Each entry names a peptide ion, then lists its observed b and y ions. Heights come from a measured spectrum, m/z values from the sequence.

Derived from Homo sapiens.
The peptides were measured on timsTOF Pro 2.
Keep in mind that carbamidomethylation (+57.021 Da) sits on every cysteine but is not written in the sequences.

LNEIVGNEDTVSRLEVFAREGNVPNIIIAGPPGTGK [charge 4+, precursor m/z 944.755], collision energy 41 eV
228.134 19 b2
357.177 45 b3
399.229 25 y9++
470.261 32 b4
556.309 74 y6
569.329 15 b5
569.335 33 y12++
613.330 77 y7
617.861 34 y13++
626.351 19 b6
684.367 100 y8
797.452 26 y9
835.423 21 b15++
910.536 9 y10
1023.620 15 y11
1137.663 13 y12
1222.114 13 b22++
1271.648 27 b23++
1320.175 12 b24++
1377.196 19 b25++
1433.738 28 b26++
1490.280 25 b27++
1582.341 3 b29++

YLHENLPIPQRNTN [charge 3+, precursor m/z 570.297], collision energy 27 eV
365.186 30 y6++
414.214 34 b3
421.728 27 y7++
434.222 59 b7++
470.254 34 y8++
490.764 16 b8++
504.252 31 y4
632.311 23 y5
657.299 17 b5
729.364 100 y6
770.383 42 b6
788.915 29 b13++
842.448 19 y7
867.436 13 b7
939.501 21 y8
980.520 29 b8

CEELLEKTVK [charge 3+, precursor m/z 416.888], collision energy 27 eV
290.081 35 b2
419.123 62 b3
475.324 43 y4
480.292 100 y8++
532.207 93 b4
604.366 92 y5
717.451 41 y6

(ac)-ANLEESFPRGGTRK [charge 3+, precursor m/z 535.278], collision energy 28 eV
228.098 28 b2
341.182 25 b3
386.233 12 y7++
459.767 13 y8++
461.283 12 y4
470.225 9 b4
503.283 32 y9++
518.305 6 y5
567.804 33 y10++
632.326 100 y11++
688.868 21 y12++
745.889 26 y13++
1143.543 3 b10